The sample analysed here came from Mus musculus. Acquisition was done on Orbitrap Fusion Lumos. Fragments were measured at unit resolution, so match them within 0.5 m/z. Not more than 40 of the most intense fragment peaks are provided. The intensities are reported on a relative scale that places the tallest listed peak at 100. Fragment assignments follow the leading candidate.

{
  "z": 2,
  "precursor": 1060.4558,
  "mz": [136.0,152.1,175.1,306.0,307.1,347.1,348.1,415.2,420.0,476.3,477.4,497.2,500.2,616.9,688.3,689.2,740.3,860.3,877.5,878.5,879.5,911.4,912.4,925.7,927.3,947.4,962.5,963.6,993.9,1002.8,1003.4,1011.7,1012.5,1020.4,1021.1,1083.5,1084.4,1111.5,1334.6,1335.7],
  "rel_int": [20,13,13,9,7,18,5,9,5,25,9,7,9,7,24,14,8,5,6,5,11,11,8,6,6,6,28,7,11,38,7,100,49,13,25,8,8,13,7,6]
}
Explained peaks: nothing assigned
Best match: unassigned
Precursor neutral mass: 2118.897 Da